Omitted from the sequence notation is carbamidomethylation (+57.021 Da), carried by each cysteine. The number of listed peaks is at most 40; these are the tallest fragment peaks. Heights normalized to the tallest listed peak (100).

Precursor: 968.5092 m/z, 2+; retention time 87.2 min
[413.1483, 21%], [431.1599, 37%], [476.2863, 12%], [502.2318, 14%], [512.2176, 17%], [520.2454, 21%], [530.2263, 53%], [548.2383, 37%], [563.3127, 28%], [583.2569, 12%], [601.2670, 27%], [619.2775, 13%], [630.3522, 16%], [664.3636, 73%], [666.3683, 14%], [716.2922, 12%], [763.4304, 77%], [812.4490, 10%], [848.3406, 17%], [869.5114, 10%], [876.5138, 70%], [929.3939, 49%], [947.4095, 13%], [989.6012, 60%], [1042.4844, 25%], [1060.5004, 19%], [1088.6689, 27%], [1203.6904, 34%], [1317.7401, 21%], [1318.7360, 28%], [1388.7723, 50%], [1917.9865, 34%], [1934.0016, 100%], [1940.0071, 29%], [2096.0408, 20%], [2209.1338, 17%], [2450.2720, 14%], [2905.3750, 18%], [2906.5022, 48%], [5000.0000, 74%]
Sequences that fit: {"EMSTVANDVIIVTSSLTR": "99%"}
Theoretical neutral mass: 1934.9983 Da
Matched intensity: 63%
Bond coverage: 10 of 17
Explained peaks: 476.2863 = y4; 563.3127 = y5; 664.3636 = y6; 763.4304 = y7; 876.5138 = y8; 989.6012 = y9; 1088.6689 = y10; 1203.6904 = y11; 1317.7401 = y12; 1388.7723 = y13; 548.2383 = b5; 619.2775 = b6; 848.3406 = b8; 947.4095 = b9; 1060.5004 = b10; 431.1599 = b4-H2O; 530.2263 = b5-H2O; 601.2670 = b6-H2O; 716.2922 = b7-NH3; 929.3939 = b9-H2O; 1042.4844 = b10-H2O; 520.2454 = a5; 1318.7360 = y12 isotope

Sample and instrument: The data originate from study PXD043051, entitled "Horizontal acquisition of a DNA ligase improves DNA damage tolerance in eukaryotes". Species sampled: Adineta vaga. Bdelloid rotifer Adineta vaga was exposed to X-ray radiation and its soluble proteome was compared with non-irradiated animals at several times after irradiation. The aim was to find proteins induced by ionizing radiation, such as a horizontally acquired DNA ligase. Recorded for this sample: material: whole animal soluble protein extract. Digest: trypsin. Tandem mass spectra were obtained on timsTOF Pro.